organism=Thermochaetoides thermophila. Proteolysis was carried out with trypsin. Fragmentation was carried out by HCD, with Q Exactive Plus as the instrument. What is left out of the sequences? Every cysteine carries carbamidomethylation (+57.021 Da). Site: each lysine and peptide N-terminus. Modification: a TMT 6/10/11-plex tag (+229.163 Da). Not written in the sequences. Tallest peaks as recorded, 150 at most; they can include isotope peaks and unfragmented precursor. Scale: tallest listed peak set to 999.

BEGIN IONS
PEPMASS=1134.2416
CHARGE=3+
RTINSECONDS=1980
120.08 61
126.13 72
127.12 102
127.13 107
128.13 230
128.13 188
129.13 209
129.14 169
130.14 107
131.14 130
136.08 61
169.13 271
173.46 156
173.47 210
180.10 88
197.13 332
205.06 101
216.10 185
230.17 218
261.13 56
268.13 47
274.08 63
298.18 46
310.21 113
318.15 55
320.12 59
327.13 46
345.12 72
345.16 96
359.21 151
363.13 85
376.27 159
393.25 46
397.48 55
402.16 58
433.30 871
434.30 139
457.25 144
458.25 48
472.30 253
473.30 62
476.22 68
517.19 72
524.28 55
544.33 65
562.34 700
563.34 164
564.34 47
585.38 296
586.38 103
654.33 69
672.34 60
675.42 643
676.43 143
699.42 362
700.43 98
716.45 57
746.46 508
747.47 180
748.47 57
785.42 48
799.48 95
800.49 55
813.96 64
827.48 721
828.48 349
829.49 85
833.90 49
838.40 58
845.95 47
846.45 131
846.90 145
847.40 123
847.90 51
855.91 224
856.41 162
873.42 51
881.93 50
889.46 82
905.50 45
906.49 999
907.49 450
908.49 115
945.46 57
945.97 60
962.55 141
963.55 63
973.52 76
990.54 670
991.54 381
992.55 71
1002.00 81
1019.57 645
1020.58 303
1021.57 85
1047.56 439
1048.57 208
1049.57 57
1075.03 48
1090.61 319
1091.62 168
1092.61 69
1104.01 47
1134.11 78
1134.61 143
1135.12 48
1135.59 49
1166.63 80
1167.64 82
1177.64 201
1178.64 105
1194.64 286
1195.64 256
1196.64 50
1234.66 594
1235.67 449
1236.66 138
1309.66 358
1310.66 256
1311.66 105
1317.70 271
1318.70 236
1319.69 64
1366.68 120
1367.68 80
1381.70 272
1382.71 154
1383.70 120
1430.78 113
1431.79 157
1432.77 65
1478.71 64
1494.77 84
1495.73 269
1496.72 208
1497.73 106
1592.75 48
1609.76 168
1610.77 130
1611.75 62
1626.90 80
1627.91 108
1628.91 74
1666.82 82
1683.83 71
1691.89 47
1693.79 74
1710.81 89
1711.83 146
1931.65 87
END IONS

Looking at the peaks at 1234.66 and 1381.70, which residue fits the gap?
For a gap of 147.04, the match is methionine (M) with oxidation, with residue mass 147.04.

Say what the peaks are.
y1 +K at 376.27; y2 +G at 433.30; y3 +E at 562.34; y4 +L at 675.42; y5 +A at 746.46; y6 +C at 906.49; y7 +L at 1019.57; y8 +A at 1090.61; y9 +S at 1177.64; y10 +G at 1234.66; y11 +M[+15.9949] at 1381.70; y12 +I at 1494.77; y14 2+ +PV at 845.95; b1 +E at 359.21; b2 +L at 472.30; b3 +L at 585.38; b4 +N at 699.42; b5 +Q at 827.48; b6 +Y at 990.54; b7 +G at 1047.56; b8 +F at 1194.64; b9 +D at 1309.66; b10 +G at 1366.68; b11 +E at 1495.73; b12 +N at 1609.76; b13 +T at 1710.81; y3-H2O at 544.33; y6-NH3 at 889.46; y11-CH4SO at 1317.70; y12-CH4SO at 1430.78; y14-CH4SO at 1626.90; y14-CH4SO 2+ at 813.96; b6-NH3 at 973.52; b11-NH3 at 1478.71; b12-NH3 at 1592.75; b13-NH3 at 1693.79; a5 at 799.48; a6 at 962.55; a8 at 1166.63; int(PV-CO) at 169.13; int(PV) at 197.13; int(M[+15.9949]G) at 205.06; int(NT) at 216.10; int(IM[+15.9949]) at 261.13; int(TPV) at 298.18; int(PVI) at 310.21; int(IM[+15.9949]G) at 318.15; int(GFD) at 320.12; int(ALC) at 345.16; int(M[+15.9949]GSA) at 363.13; int(GENT) at 402.16; int(PVIM[+15.9949]) at 457.25; imm(F) at 120.08; imm(Y) at 136.08; whole tag at 230.17; reporter ion at 126.13; reporter ion at 127.12; reporter ion at 127.13; reporter ion at 128.13; reporter ion at 128.13; reporter ion at 129.13; reporter ion at 129.14; reporter ion at 130.14; reporter ion at 131.14; y2 13C at 434.30; int(PVIM[+15.9949]) 13C at 458.25; b2 13C at 473.30; y3 13C at 563.34; y3 13C2 at 564.34; b3 13C at 586.38; y4 13C at 676.43; b4 13C at 700.43; y5 13C at 747.47; y5 13C2 at 748.47; a5 13C at 800.49; b5 13C at 828.48; b5 13C2 at 829.49; y6 13C at 907.49; y6 13C2 at 908.49; a6 13C at 963.55; b6 13C at 991.54; b6 13C2 at 992.55; y7 13C at 1020.58; y7 13C2 at 1021.57; b7 13C at 1048.57; b7 13C2 at 1049.57; y8 13C at 1091.62; y8 13C2 at 1092.61; a8 13C at 1167.64; y9 13C at 1178.64; b8 13C at 1195.64; b8 13C2 at 1196.64; y10 13C at 1235.67; y10 13C2 at 1236.66; b9 13C at 1310.66; b9 13C2 at 1311.66; y11-CH4SO 13C at 1318.70; b10 13C at 1367.68; y11 13C at 1382.71; y12-CH4SO 13C at 1431.79; b11 13C at 1496.72; b11 13C2 at 1497.73; b12 13C at 1610.77; y14-CH4SO 13C at 1627.91; y14-CH4SO 13C2 at 1628.91; b13 13C at 1711.83

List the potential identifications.
  ELLNQYGFDGENTPVIM[+15.9949]GSALCALEGK (0.99)